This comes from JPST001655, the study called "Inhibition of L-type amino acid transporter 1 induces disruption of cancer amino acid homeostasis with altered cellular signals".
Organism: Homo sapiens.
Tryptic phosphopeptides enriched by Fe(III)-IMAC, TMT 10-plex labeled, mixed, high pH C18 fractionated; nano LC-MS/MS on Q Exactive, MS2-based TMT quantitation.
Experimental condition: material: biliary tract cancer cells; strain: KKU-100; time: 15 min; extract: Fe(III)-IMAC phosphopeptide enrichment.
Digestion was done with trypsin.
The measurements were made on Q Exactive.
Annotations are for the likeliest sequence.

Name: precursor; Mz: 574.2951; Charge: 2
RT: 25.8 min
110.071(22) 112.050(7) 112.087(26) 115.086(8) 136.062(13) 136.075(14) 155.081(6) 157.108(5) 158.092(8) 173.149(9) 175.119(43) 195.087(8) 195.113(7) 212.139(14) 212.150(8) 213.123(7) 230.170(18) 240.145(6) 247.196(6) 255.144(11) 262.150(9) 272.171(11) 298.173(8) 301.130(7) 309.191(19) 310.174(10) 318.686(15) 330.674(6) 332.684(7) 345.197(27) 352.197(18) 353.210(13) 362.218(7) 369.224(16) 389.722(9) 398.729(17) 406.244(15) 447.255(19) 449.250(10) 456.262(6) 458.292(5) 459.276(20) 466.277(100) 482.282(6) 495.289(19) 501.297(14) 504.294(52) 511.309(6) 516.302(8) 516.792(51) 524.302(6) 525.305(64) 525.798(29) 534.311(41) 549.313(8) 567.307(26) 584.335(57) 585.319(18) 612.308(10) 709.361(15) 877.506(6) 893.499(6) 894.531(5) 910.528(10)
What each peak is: {"175.119": "y(1) +R", "272.171": "y(2) +P", "369.224": "y(3) +P", "466.277": "y(4) +P", "345.197": "b(1) +[TMT6plex]-D", "501.297": "b(2) +R", "157.108": "y(1)-H2O", "158.092": "y(1)-NH3", "255.144": "y(2)-NH3", "352.197": "y(3)-NH3", "449.250": "y(4)-NH3", "549.313": "y(5)-H3PO4", "353.210": "y(6)-H3PO4^2", "584.335": "b(3)-H3PO4", "389.722": "b(5)-H3PO4^2", "525.305": "precursor-H3PO4^2", "112.087": "imm(R-NH3)", "230.170": "whole tag"}
Best hit: [TMT6plex]-DRT[Phospho]PPPR
Est. probability: 99%
Elemental formula: C43[13C]4H80N14[15N]O16P; Precursor error: +0.6 ppm; Intensity explained: 43%; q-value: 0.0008; Order taken from the database: none